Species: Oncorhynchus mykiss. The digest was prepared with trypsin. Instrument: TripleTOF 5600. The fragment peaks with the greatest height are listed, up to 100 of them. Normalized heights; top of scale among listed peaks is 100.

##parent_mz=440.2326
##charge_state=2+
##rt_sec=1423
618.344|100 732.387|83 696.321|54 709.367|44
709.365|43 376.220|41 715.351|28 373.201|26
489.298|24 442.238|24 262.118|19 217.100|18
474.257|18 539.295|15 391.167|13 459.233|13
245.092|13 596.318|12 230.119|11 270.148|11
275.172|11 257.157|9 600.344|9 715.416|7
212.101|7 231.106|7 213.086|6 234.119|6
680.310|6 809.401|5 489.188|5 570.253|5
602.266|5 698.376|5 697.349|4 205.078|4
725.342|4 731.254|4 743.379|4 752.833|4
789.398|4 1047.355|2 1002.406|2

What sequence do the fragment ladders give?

The precursor appears at m/z 440.2326 with charge 2+; its neutral mass is 878.451 Da.

y ladder as read from the C-terminus, with water plus a proton (19.018) as the base:
y2 275.172: +256.154 = a gap (could be K + Q, in either order)
y3 376.220: +101.048 = T
y4 489.298: +113.078 = L/I
y5 618.344: +129.046 = E
y6 732.387: +114.043 = N
Last y -> MH+ (whole peptide): 147.07 = F

b series, read from the N-terminus, starting from a proton (1.007):
b2 262.118: +261.111 = a gap (could be F + N, in either order)
b3 391.167: +129.049 = E

These steps get as far as FNELT<256.154>, leaving the gaps open. L stands for leucine or isoleucine, which have the same mass.

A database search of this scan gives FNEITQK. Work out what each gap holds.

The gap of 256.154 is QK, calculated 256.154.
The peptide's calculated mass is 878.450 Da.

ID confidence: near certain, 99%
Ion assignments: 275.172 is y2, 376.220 is y3, 489.298 is y4, 618.344 is y5, 732.387 is y6, 262.118 is b2, 391.167 is b3, 600.344 is y5-H2O, 245.092 is b2-NH3, 715.351 is b6-H2O